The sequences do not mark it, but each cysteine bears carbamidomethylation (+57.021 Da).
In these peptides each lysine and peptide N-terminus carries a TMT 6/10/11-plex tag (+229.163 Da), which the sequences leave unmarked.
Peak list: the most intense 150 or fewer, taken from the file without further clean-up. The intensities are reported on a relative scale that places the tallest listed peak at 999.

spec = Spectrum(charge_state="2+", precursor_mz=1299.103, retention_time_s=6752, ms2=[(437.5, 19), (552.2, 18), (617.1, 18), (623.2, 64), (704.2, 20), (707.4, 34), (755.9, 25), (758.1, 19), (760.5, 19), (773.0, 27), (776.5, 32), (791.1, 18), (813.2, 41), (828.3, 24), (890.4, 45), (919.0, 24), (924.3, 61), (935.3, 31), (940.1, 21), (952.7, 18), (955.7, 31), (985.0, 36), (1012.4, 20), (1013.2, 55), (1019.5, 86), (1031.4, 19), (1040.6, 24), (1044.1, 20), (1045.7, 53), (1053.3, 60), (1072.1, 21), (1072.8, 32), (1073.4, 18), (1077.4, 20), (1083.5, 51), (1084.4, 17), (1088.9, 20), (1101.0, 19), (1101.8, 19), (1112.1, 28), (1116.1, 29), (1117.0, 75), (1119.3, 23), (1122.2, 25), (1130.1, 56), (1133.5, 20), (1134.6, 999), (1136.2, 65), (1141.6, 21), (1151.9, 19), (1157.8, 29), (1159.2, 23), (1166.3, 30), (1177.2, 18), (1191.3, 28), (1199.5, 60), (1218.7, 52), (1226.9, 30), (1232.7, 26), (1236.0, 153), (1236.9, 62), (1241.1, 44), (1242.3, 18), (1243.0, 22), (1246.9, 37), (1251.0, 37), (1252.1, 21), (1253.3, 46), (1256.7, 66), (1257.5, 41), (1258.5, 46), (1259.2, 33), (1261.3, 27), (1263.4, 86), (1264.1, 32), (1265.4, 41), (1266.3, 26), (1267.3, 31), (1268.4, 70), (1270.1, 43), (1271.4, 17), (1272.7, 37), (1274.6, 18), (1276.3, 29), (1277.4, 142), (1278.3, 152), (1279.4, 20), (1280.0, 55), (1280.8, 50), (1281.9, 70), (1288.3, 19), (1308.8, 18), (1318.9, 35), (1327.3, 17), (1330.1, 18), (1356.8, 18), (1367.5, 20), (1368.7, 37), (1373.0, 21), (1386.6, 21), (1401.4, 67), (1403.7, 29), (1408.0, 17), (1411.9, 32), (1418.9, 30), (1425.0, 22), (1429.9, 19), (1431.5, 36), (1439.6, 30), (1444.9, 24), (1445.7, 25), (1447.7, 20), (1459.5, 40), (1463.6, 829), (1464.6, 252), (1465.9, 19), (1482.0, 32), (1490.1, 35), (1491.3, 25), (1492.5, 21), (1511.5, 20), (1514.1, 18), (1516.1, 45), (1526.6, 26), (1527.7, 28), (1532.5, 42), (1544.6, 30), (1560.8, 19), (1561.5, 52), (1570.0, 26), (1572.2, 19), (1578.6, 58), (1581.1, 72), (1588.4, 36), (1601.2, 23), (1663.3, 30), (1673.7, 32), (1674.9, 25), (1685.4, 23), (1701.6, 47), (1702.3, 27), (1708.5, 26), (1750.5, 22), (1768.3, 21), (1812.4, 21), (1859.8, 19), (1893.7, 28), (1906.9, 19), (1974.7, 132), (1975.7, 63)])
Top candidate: TAAGSSWEDPSLLEWDADDFR (90%)
Formula: C112[13C]4H166N27[15N]O40 | Explained intensity: 38% | Backbone bonds with an ion: 8 of 20 | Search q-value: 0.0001 | Protein match: RNA-binding protein 42 (Rbm42, Q91V81) | Residues: 360-380 | Stretches of unproven order: T1-S6, P10-L13, A17-R21
Assigned peaks: b9 (1134.6), y12 (1463.6), y12 iso1 (1464.6), b16 (1974.7), b8 (1019.5), y5 (623.2), b16 iso1 (1975.7), y7 (924.3), y8 (1053.3), y13 (1578.6), b7 (890.4), b14 (1673.7), y15 (1893.7), b13-H2O (1526.6), b14 iso1 (1674.9), b15 (1859.8)

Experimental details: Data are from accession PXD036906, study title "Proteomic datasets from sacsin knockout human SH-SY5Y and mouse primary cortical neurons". The sample was prepared from Mus musculus. Digestion protease: trypsin. The fragmentation method was CID. Fragment m/z values are accurate only to about 0.5.